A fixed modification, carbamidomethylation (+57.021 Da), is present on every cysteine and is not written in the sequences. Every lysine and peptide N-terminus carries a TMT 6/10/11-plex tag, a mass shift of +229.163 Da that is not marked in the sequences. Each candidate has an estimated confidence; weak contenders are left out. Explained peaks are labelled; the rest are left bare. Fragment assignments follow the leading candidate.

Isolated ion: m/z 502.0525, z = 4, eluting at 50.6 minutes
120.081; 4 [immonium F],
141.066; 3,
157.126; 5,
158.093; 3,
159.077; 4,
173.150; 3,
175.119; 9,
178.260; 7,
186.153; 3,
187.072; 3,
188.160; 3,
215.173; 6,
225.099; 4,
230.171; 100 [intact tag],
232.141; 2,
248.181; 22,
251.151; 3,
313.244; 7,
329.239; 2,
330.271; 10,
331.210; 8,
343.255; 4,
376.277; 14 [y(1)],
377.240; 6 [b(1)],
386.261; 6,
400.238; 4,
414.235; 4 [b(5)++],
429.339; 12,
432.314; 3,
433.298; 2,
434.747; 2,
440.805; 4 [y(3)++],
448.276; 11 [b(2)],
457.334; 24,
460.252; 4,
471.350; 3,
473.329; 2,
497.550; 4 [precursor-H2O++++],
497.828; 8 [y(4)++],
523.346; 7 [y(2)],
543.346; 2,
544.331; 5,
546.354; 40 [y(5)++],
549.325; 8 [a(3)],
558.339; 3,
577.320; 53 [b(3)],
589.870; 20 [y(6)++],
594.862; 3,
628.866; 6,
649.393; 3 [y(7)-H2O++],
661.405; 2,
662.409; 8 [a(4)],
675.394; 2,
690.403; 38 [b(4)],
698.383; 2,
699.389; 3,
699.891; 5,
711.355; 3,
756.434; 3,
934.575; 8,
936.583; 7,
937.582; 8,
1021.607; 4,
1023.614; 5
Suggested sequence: FAELHSPNKFK [firm]
Molecular formula: C86[13C]12H152N19[15N]3O22 | Theoretical neutral mass: 2004.1765 Da | Explained intensity: 58% | Bond coverage: 10 of 10 | Protein match: Cytosolic non-specific dipeptidase (Cndp2, G3I692) | Residues: 365-375 | Organism: Cricetulus griseus | Measured neutral mass: 2004.181 Da

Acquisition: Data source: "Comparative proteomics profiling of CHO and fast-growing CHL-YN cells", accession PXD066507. The biological source of the sample is Cricetulus griseus. Sample details: tmt channels: CHO-K1-IgG cells, CHL-YN-IgG cells, lung tissue (triplicates); fraction: 24. Protease for the digest: trypsin. Instrument used: Orbitrap Fusion Lumos. Fragmentation used: HCD.